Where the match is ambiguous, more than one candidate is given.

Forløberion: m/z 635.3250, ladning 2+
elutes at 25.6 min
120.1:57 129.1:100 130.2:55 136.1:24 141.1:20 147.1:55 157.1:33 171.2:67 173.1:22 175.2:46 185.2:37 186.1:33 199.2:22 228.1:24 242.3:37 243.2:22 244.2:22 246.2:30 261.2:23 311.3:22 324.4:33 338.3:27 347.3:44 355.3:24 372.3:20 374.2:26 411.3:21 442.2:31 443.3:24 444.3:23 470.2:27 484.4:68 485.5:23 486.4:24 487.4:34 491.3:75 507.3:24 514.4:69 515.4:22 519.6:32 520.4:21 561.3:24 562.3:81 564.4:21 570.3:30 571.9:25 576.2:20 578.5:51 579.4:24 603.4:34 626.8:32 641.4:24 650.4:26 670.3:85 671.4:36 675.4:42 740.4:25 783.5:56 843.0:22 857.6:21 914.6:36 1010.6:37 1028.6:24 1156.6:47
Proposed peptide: IGANMIWHAEK
Conf.: 99%
Error: +1.5 ppm
Matched intensity: 34%
Cleavages seen: 9 of 10
Order not shown by the fragments: A9-E10
Peaks accounted for:
120.1:57[?] 129.1:100[y1-H2O] 130.2:55[?] 136.1:24[?] 141.1:20[?] 147.1:55[y1] 157.1:33[?] 171.2:67[b2] 173.1:22[?] 175.2:46[?] 185.2:37[?] 186.1:33[?] 199.2:22[?] 228.1:24[?] 242.3:37[b3] 243.2:22[?] 244.2:22[?] 246.2:30[?] 261.2:23[?] 311.3:22[?] 324.4:33[?] 338.3:27[b4-H2O] 347.3:44[y3] 355.3:24[?] 372.3:20[?] 374.2:26[?] 411.3:21[?] 442.2:31[?] 443.3:24[?] 444.3:23[?] 470.2:27[b5-NH3] 484.4:68[y4] 485.5:23[y4 13C] 486.4:24[?] 487.4:34[b5] 491.3:75[?] 507.3:24[?] 514.4:69[?] 515.4:22[?] 519.6:32[?] 520.4:21[?] 561.3:24[?] 562.3:81[?] 564.4:21[?] 570.3:30[?] 571.9:25[?] 576.2:20[?] 578.5:51[?] 579.4:24[?] 603.4:34[?] 626.8:32[?] 641.4:24[?] 650.4:26[?] 670.3:85[y5] 671.4:36[y5 13C] 675.4:42[?] 740.4:25[?] 783.5:56[y6] 843.0:22[?] 857.6:21[?] 914.6:36[y7] 1010.6:37[?] 1028.6:24[y8] 1156.6:47[y10]

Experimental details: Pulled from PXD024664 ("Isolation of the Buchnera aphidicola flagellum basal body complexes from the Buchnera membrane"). The analysed material came from Buchnera aphidicola str. APS (Acyrthosiphon pisum). The sample: strain: APS (symbiont of Acyrthosiphon pisum); material: Buchnera cells isolated from pea aphids; host: Acyrthosiphon pisum line LSR1, 4th instar. Protease used: trypsin. The peptides were measured on Orbitrap Fusion. Fragment tolerance: 0.5 m/z.